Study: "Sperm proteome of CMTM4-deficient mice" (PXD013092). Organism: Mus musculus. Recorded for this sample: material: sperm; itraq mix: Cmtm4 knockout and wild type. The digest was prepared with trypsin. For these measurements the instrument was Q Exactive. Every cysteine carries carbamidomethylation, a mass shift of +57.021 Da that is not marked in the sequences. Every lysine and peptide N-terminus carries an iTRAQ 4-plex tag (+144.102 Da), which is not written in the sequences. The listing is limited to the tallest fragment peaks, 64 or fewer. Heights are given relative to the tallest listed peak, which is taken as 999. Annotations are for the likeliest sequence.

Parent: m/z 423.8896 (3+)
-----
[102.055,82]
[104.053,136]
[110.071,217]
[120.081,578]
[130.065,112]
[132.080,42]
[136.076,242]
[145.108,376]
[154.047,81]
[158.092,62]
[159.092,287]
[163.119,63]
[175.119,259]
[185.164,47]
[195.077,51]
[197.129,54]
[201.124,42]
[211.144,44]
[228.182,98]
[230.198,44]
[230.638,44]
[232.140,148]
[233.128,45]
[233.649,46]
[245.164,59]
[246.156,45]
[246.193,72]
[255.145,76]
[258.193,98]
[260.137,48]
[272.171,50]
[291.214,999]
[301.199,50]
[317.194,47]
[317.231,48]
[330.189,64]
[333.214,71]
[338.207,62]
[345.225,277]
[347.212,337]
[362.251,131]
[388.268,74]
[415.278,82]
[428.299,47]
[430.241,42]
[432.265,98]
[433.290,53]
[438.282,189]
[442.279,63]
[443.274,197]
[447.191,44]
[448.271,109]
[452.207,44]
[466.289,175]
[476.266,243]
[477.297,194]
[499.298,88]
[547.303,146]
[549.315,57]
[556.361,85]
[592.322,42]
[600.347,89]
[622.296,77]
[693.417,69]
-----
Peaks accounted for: 104.053 -> immonium M, 145.108 -> whole tag, 159.092 -> immonium W, 230.638 -> y2-17(2+), 232.140 -> b1, 291.214 -> y1, 317.231 -> a2, 345.225 -> b2, 448.271 -> a3, 476.266 -> b3, 477.297 -> y2, 547.303 -> b4, 592.322 -> y3
Rank 1: SLMAMDWK
Assignment confidence: firm, 99%
Formula: C51[13C]6H92N12[15N]2O14S2 | Mass error: -2.4 ppm | Explained intensity: 38% | Backbone bonds with an ion: 7 of 7 | From protein: Probable serine carboxypeptidase CPVL (Cpvl, Q9D3S9) | Protein's organism: Mus musculus | Measured neutral mass: 1268.647 Da